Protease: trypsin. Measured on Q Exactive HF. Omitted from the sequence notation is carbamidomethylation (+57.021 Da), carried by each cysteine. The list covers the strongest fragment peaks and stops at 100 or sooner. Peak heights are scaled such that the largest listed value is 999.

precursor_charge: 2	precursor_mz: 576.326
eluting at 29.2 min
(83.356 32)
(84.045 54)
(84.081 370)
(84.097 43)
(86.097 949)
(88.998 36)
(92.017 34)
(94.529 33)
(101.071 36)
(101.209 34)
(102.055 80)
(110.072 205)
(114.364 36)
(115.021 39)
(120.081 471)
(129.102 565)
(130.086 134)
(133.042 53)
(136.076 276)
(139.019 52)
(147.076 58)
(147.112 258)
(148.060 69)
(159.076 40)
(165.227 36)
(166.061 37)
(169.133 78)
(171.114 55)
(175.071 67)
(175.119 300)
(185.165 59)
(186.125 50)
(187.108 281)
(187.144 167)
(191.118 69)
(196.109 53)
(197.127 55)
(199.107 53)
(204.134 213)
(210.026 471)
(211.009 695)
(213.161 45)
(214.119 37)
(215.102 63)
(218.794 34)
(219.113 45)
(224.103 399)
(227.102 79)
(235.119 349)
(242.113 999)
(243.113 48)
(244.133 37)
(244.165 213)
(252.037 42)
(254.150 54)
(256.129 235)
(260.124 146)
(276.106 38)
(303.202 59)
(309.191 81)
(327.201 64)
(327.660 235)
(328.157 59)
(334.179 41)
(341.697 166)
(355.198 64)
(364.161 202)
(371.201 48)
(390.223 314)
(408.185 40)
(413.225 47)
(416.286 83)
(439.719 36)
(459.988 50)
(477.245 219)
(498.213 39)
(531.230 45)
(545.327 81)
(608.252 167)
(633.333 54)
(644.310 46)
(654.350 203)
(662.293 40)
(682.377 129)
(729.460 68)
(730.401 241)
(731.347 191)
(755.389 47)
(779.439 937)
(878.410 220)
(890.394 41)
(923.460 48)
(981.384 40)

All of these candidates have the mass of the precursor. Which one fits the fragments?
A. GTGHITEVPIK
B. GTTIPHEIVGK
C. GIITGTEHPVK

B

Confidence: 99%
Identified fragments: 84.045 [imm(E-H2O)], 84.081 [imm(K-NH3)], 86.097 [imm(L/I)], 102.055 [imm(E)], 110.072 [imm(H)], 129.102 [y1-H2O], 130.086 [y1-NH3], 147.112 [y1], 159.076 [b2], 186.125 [y2-H2O], 187.108 [y2-NH3], 204.134 [y2], 242.113 [b3-H2O], 260.124 [b3], 303.202 [y3], 341.697 [y6++], 355.198 [b4-H2O], 364.161 [internal PHE], 390.223 [y7++], 416.286 [y4], 477.245 [internal IPHE], 545.327 [y5], 633.333 [internal PHEIVG], 779.439 [y7]